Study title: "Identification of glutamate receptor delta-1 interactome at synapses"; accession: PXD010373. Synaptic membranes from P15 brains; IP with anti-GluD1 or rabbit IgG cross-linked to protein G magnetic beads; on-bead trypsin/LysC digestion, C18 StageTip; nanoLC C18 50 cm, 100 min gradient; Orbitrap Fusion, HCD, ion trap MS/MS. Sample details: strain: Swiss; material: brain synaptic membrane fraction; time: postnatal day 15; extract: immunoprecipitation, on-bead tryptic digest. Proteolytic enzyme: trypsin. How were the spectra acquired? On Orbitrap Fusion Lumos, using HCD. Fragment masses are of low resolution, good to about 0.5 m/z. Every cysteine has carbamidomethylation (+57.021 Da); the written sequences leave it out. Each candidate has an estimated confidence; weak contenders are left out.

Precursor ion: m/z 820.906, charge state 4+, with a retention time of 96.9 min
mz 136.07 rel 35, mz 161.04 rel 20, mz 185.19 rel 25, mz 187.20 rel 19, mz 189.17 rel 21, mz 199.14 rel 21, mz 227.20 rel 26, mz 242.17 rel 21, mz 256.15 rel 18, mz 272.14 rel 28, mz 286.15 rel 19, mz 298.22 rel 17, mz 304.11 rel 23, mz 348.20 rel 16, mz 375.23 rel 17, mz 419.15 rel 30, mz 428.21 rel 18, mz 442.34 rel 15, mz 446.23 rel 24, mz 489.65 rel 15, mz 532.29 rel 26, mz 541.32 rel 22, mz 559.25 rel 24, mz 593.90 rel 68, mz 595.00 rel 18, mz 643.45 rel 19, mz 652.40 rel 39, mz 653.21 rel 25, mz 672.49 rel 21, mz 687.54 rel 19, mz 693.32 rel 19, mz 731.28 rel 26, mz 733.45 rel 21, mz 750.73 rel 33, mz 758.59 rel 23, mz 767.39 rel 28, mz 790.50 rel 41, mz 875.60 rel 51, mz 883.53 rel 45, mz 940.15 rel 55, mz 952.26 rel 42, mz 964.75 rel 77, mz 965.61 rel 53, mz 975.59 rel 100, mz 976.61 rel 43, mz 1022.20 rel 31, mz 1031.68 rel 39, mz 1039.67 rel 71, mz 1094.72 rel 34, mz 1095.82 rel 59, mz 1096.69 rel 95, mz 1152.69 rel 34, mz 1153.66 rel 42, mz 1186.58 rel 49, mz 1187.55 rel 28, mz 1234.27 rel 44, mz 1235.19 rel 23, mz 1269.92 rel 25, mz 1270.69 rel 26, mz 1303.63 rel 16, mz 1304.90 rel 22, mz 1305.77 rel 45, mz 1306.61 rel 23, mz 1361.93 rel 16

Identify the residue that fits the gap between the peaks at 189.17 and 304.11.
The difference is 114.94, which corresponds to aspartate (D), residue mass 115.03.

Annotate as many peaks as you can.
Y immonium 136.07; a2 or y3^2+ 161.04; b2 189.17; b3-18 286.15; b3 304.11; b4 375.23; b5-18 428.21; b5 446.23; y5 541.32; b6 559.25; y11^2+ 593.90; b7 672.49; y20^3+ 731.28; y7 767.39; y14^2+ 790.50; y16^2+ 875.60; y17^2+ 940.15; y18^2+ 975.59; y29^3+ 1031.68; y19^2+ 1039.67; y20^2+ 1095.82; b21^2+ 1096.69; y21^2+ 1152.69; y11 1186.58; y11 isotope 1187.55; y22^2+ 1234.27; y23^2+ 1269.92; a13 1303.63; y25^2+ or b26-18^2+ 1361.93

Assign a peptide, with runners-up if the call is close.
TSDAALLAAYILQAEIGDYDPGKHPEGYSSK
Match confidence: confident, 99%
Other candidates: none

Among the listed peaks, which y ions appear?
y5, y7, y11, y14, y16, y17, y18, y19, y20, y21, y22, y23 and y29.